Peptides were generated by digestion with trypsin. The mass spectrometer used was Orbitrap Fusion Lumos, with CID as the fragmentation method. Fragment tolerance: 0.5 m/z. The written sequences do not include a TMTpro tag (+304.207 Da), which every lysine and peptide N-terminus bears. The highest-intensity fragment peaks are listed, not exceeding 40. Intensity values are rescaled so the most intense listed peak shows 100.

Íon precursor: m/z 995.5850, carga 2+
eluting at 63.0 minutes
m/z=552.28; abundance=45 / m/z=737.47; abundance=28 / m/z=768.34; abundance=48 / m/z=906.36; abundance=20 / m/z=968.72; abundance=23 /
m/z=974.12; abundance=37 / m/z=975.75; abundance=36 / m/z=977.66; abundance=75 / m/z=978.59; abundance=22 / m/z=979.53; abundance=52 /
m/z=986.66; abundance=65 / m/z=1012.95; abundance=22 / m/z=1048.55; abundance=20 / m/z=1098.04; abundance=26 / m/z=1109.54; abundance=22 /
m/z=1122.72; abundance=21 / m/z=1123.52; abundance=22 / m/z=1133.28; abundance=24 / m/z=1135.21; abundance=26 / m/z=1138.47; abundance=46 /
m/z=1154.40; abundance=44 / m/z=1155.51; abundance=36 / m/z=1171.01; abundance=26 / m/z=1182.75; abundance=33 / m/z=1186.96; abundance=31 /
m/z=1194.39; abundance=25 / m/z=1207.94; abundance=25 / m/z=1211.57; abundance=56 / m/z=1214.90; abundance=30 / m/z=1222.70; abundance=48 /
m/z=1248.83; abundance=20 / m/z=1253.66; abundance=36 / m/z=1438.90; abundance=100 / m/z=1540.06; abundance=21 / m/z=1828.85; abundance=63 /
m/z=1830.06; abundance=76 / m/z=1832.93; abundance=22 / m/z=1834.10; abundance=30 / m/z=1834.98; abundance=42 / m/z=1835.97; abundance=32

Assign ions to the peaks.
552.28 [y2 +TK]; 768.34 [y4 +TD]; 1253.66 [y8]; 737.47 [b1 +K]; 979.53 [b3 +IE]; 1222.70 [b5 +QD]; 1438.90 [b7 +TD]; 1123.52 [y7-NH3]; 986.66 [precursor-H2O++]

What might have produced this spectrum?
KIEQDTDTK
P(correct): 0.95
Other possibilities: none close

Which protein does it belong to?
Insulin-like growth factor 2 mRNA-binding protein 3 (Igf2bp3, Q9CPN8), residues 301 to 309.